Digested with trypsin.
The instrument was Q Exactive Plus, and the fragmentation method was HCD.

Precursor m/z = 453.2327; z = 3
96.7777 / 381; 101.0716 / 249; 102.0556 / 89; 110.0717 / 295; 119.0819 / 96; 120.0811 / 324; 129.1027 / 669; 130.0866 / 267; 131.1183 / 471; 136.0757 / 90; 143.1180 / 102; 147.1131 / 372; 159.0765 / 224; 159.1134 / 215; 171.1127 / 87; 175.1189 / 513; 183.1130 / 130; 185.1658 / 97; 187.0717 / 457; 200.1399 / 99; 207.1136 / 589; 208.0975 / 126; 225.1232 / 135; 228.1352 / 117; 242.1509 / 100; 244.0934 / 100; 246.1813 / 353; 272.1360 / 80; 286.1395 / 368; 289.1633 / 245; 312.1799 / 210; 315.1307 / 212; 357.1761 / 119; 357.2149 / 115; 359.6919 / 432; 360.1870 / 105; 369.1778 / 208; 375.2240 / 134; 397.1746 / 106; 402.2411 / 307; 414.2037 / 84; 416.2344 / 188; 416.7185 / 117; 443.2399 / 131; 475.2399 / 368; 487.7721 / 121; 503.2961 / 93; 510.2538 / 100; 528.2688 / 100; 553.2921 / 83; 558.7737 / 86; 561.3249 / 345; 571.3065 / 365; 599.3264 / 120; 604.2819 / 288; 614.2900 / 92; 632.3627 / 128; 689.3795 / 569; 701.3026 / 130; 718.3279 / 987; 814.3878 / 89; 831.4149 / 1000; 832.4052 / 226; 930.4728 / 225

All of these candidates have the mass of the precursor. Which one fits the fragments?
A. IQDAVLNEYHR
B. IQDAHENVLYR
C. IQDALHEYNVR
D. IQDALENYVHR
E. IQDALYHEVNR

A - IQDAVLNEYHR.

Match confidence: 0.99
Fragment ions:
mz,ion
831.4149,y6
718.3279,y5
175.1189,y1
286.1395,DAV internal
475.2399,y3
110.0717,immonium H
604.2819,y4
101.0716,immonium Q
930.4728,y7
315.1307,QDA internal
312.1799,y2
225.1232,b2-17
701.3026,y5-17
357.1761,b3
242.1509,b2
510.2538,b5-17
614.2900,y10-17^2+
136.0757,immonium Y
814.3878,y6-17
102.0556,immonium E
558.7737,y9^2+